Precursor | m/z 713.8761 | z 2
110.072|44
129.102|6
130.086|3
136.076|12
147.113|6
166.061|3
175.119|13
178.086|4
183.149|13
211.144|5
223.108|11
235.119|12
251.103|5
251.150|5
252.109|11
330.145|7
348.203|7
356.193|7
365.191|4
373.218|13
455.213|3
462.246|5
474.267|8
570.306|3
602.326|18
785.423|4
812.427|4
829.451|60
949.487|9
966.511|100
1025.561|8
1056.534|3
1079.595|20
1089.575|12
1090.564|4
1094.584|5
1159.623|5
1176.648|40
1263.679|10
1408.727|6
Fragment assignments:
175.119	y1 +R
373.218	y3 +PT
474.267	y4 +T
602.326	y5 +Q
829.451	y7 +NI
966.511	y8 +H
1079.595	y9 +L
1176.648	y10 +P
1263.679	y11 +S
251.103	b2 +YS
356.193	y3-NH3
812.427	y7-NH3
949.487	y8-NH3
1159.623	y10-NH3
330.145	b3-H2O
223.108	a2
183.149	internal PL-CO
211.144	internal PL
251.150	internal LH
252.109	internal HN
348.203	internal PLH
365.191	internal LHN
462.246	internal PLHN
110.072	imm(H)
136.076	imm(Y)
Putative peptide: YSPLHNIQTPTR, 0.99
Modifications: none
Chemical formula: C63H99N19O19
Theoretical neutral mass: 1425.7365 Da
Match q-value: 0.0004
Measured neutral mass: 1425.738 Da
Residues the ladder does not order: N6-I7, P10-T11

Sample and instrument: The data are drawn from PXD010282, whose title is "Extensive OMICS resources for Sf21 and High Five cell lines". The study covers Spodoptera frugiperda and Trichoplusia ni. The sample: strain: Sf21; material: cells; extract: tryptic peptides, high pH reversed-phase prefractionated; method: MaxQuant Andromeda peak list, HCD FTMS. Cleavage enzyme: trypsin. The software merged each recognised isotope cluster into one peak at charge 1.